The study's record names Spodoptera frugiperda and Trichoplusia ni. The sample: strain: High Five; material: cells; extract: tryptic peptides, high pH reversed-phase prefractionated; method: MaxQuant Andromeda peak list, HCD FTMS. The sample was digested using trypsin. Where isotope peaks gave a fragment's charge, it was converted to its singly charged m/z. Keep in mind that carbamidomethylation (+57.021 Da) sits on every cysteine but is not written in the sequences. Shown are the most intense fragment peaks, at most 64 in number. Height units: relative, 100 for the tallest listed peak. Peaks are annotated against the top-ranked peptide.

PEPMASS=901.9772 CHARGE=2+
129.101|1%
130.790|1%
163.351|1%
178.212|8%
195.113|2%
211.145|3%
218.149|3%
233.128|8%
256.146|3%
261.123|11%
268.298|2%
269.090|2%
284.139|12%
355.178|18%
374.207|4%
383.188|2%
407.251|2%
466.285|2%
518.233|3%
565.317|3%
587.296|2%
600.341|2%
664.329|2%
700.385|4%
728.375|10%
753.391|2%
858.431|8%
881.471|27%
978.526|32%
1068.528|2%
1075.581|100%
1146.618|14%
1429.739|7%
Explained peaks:
- y1-H2O, 129.101
- PP internal, 195.113
- PL internal, 211.145
- y2, 218.149
- a2, 233.128
- PW-CO internal, 256.146
- b2, 261.123
- PW internal, 284.139
- PWA internal, 355.178
- b3, 374.207
- PLPWA internal, 565.317
- y6, 600.341
- a6, 700.385
- b6, 728.375
- y9, 881.471
- y10, 978.526
- y11, 1075.581
- y12, 1146.618
- y14, 1429.739
Putative peptide: YPLPWAPPPPSPLGDAK (99%)
PTMs: none
Chemical formula: C88H127N19O22
Monoisotopic mass: 1801.9403 Da
Backbone bonds with an ion: 8 of 16
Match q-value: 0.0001
Order taken from the database: Y1-P2, P4-W5, P9-S11, P12-D15, A16-K17